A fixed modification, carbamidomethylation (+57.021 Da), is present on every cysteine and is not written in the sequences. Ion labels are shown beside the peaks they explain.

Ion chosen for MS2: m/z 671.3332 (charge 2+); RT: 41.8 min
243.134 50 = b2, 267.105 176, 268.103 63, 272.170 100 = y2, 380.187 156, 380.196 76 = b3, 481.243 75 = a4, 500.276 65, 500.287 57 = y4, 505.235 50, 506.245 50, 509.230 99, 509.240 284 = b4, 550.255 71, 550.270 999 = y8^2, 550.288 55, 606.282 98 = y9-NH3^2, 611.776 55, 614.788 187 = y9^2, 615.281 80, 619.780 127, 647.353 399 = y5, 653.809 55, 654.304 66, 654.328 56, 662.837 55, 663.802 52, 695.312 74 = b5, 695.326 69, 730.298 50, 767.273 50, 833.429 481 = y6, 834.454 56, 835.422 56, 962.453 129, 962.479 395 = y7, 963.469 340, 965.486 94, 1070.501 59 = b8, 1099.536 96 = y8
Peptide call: IEHEWFEVPR - very high
Molecular formula: C63H88N16O17
Calculated mass: 1340.6513 Da
Precursor mass error: +0.4 ppm
Backbone bonds with an ion: 7 of 9
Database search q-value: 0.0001
Protein: Dihydromethanophenazine:CoB--CoM heterodisulfide reductase subunit D (NEF87_004857, A0ABY6HYH4)
Location: 338-347
Measured neutral mass: 1340.652 Da
Residues whose order the peaks leave open: E7-V8, P9-R10

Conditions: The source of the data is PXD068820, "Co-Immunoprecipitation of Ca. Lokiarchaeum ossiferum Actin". The sample under study is from Candidatus Lokiarchaeum ossiferum. Sample details: material: formaldehyde-crosslinked cell lysate; treatment: anti-Lokiactin antibody pull-down; extract: immunoprecipitation, on-bead digest. Proteins were digested with trypsin. Spectrometer: timsTOF HT.